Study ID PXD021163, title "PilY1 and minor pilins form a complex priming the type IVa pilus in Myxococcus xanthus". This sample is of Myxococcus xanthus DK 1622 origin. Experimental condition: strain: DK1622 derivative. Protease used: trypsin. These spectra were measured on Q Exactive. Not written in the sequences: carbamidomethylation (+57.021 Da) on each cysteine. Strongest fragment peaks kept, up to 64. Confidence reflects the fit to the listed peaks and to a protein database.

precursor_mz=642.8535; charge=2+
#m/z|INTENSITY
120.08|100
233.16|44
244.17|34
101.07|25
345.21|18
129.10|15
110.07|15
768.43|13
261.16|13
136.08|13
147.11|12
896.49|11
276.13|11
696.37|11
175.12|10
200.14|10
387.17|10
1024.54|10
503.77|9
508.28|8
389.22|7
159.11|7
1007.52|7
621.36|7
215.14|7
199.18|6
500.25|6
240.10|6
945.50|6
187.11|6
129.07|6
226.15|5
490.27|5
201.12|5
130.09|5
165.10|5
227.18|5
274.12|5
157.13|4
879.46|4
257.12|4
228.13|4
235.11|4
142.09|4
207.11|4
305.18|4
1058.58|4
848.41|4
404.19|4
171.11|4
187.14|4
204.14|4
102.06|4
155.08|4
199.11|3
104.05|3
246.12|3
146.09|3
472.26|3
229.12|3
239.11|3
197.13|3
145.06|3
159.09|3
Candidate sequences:
1. LFQQFLYTPK (99%)
Mods: none
Precursor error: +0.8 ppm
Bonds covered: 8 of 9
From protein: DUF2490 domain-containing protein (MXAN_0860, Q1DE02)
Organism: Myxococcus xanthus
Order taken from the database: L1-F2
Fragment assignments: y1 at 147.11 | y2 at 244.17 | y3 at 345.21 | y4 at 508.28 | y5 at 621.36 | y6 at 768.43 | y7 at 896.49 | y8 at 1024.54 | b2 at 261.16 | b3 at 389.22 | y1-H2O at 129.10 | y1-NH3 at 130.09 | y2-H2O at 226.15 | y4-H2O at 490.27 | y7-NH3 at 879.46 | y8-NH3 at 1007.52 | y8-H2O++ at 503.77 | b4-NH3 at 500.25 | a2 at 233.16 | internal-TP-CO at 171.11 | internal-TP at 199.11 | internal-QQ at 257.12 | internal-FQ at 276.13 | internal-FQQ at 404.19 | immonium Q at 101.07 | immonium F at 120.08 | immonium Y at 136.08